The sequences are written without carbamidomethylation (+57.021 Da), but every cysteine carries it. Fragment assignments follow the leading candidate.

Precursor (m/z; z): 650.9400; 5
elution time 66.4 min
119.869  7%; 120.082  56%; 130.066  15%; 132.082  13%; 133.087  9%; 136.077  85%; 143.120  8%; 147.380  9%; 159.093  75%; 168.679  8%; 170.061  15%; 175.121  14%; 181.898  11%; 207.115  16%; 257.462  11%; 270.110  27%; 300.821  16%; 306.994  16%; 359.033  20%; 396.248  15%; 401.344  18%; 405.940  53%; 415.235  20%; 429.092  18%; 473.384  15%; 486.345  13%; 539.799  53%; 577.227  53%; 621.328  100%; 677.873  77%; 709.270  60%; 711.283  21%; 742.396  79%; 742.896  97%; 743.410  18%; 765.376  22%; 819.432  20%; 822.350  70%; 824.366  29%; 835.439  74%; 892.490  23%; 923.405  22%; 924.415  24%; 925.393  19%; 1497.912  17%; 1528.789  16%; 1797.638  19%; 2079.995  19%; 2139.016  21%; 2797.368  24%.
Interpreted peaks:
y1 +R	175.121
y9++	539.799
y10++ +Y	621.328
y11++ +I	677.873
y12++ +E	742.396
y13++ +W	835.439
b7	765.376
a2	207.115
imm F	120.082
imm Y	136.077
imm W	159.093
y12++ M+1	742.896
Likeliest peptide: FSTKSDVWSFGILLWEIYSFGRVPYPR
Assignment confidence: probable, 90%
Molecular formula: C158H224N36O39
Theoretical neutral mass: 3249.6651 Da
Precursor mass error: -0.5 ppm
Explained intensity: 48%
Bond coverage: 7 of 26
Species: Homo sapiens
Measured neutral mass: 3249.664 Da

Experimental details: Sampled organism(s): Homo sapiens. The peptides result from digestion with trypsin. Fragmentation by HCD.